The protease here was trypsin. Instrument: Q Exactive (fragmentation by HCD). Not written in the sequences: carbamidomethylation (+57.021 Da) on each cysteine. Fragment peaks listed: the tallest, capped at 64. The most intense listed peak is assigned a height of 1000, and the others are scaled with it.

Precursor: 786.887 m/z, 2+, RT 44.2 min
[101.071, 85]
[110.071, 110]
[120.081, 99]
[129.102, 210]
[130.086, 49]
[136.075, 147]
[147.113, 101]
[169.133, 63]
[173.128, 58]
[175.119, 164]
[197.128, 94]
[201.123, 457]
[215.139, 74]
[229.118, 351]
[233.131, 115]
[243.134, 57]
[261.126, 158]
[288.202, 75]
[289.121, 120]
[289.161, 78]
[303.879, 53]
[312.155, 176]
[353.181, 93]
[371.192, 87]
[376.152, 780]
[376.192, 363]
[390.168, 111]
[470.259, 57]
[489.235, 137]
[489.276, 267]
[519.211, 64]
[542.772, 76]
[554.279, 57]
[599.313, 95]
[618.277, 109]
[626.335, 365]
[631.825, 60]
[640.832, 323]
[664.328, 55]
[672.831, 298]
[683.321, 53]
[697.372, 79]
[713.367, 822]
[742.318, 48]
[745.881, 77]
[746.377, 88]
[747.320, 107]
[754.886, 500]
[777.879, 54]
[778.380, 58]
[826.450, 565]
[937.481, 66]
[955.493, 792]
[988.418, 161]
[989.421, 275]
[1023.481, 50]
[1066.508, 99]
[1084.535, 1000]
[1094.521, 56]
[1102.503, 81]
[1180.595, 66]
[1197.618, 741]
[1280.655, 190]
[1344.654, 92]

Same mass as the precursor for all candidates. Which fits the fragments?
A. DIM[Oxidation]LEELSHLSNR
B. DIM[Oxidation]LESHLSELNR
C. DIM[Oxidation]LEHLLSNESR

A
For the b and y ions, the match counts are 19 for A, 13 for B and 13 for C.

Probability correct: 99%
Assigned peaks: 175.12 y1+; 289.16 y2+; 376.19 y3+; 489.28 y4+; 626.34 y5+; 713.37 y6+; 826.45 y7+; 955.49 y8+; 1084.54 y9+; 542.77 y9++; 1197.62 y10+; 599.31 y10++; 1344.65 y11+; 672.83 y11++; 229.12 b2+; 376.15 b3+; 489.24 b4+; 618.28 b5+; 747.32 b6+; 937.48 y8-H2O+; 1180.60 y10-NH3+; 1280.66 y11-CH4SO+; 640.83 y11-CH4SO++; 312.16 b3-CH4SO+; 554.28 b5-CH4SO+; 683.32 b6-CH4SO+; 201.12 a2+; 754.89 p-CH4SO++; 777.88 p-H2O++; 778.38 p-NH3++; 215.14 LE-CO internal; 233.13 IM[Oxidation]-CO internal; 243.13 LE internal; 261.13 IM[Oxidation] internal; 390.17 M[Oxidation]LE internal; 519.21 M[Oxidation]LEE internal; 110.07 imm H